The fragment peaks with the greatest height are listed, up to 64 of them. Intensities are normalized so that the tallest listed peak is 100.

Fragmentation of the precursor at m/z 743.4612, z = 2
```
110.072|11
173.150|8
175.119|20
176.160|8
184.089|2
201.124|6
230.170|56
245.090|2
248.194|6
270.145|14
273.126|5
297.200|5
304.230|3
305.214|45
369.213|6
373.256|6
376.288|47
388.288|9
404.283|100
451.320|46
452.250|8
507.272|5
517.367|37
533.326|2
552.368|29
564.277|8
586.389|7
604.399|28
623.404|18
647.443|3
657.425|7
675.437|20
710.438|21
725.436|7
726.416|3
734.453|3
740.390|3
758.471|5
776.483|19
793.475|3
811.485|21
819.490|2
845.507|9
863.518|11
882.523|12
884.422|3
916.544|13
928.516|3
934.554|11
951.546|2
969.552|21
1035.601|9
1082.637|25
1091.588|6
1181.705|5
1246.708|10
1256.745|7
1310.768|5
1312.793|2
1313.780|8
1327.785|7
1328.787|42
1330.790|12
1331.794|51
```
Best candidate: [TMTpro]-VLSATSATK[TMTpro] (confidence 99%)
Elemental formula: C53[13C]14H118N12[15N]4O20
Precursor error: +1.3 ppm
Bond coverage: 8 of 8
Source protein: Exosome complex component 10 (EXOSC10, Q01780)
Order not fixed by the main ion series: none
Identified fragments:
```
110.072|11 unknown
173.150|8 unknown
175.119|20 unknown
176.160|8 unknown
184.089|2 unknown
201.124|6 int. LS
230.170|56 unknown
245.090|2 unknown
248.194|6 unknown
270.145|14 unknown
273.126|5 unknown
297.200|5 unknown
304.230|3 unknown
305.214|45 cleaved tag
369.213|6 unknown
373.256|6 unknown
376.288|47 a1
388.288|9 unknown
404.283|100 b1
451.320|46 y1
452.250|8 unknown
507.272|5 unknown
517.367|37 b2
533.326|2 unknown
552.368|29 y2
564.277|8 unknown
586.389|7 b3-H2O
604.399|28 b3
623.404|18 y3
647.443|3 a4
657.425|7 b4-H2O
675.437|20 b4
710.438|21 y4
725.436|7 unknown
726.416|3 unknown
734.453|3 p-H2O^2
740.390|3 unknown
758.471|5 b5-H2O
776.483|19 b5
793.475|3 y5-H2O
811.485|21 y5
819.490|2 unknown
845.507|9 b6-H2O
863.518|11 b6
882.523|12 y6
884.422|3 unknown
916.544|13 b7-H2O
928.516|3 unknown
934.554|11 b7
951.546|2 y7-H2O
969.552|21 y7
1035.601|9 b8
1082.637|25 y8
1091.588|6 unknown
1181.705|5 unknown
1246.708|10 unknown
1256.745|7 unknown
1310.768|5 unknown
1312.793|2 unknown
1313.780|8 unknown
1327.785|7 unknown
1328.787|42 unknown
1330.790|12 unknown
1331.794|51 unknown
```

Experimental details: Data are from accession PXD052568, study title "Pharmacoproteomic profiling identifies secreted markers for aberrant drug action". The sample derives from Homo sapiens. Sample conditions: strain: HepaRG. The proteins had been digested by trypsin.